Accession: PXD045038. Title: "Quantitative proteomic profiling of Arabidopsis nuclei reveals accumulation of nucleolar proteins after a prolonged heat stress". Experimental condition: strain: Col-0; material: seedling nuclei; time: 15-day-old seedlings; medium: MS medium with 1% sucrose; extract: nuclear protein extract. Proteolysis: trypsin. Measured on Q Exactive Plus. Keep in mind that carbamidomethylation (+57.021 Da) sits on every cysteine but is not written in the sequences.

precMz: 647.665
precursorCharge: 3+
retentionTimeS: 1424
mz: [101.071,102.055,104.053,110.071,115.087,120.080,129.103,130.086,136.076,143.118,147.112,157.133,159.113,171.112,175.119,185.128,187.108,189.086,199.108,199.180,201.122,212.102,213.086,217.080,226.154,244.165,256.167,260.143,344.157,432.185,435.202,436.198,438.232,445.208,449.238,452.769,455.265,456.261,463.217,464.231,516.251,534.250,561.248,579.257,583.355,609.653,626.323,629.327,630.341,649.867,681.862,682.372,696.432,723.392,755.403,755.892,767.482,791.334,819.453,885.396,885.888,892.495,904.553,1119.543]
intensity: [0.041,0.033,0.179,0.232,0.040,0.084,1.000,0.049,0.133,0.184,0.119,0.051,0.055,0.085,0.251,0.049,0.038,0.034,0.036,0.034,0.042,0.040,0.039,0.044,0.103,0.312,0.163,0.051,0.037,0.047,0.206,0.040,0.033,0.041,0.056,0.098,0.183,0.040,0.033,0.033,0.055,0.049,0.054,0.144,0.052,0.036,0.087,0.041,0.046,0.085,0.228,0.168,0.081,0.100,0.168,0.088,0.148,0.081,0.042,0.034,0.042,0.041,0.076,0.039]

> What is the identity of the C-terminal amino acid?
It is lysine (K).

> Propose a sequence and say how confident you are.
DGMKFPDM(ox)VHALKPNPK
Posterior probability: 99%

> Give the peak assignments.
104.053 (Imm-M); 110.071 (Imm-H); 120.080 (Imm-F); 129.103 (y1-H2O); 130.086 (y1-NH3); 147.112 (y1); 226.154 (y2-H2O); 244.165 (y2); 432.185 (b4); 438.232 (y4-NH3); 452.769 (y8^2); 455.265 (y4); 464.231 (int. GMKF); 561.248 (b5-H2O); 579.257 (b5); 583.355 (y5); 626.323 (p-CH4SO^3); 649.867 (y12-CH4SO^2); 681.862 (y12^2); 696.432 (y6); 723.392 (y13-CH4SO^2); 755.403 (y13^2); 767.482 (y7); 791.334 (b7); 819.453 (y14^2); 904.553 (y8)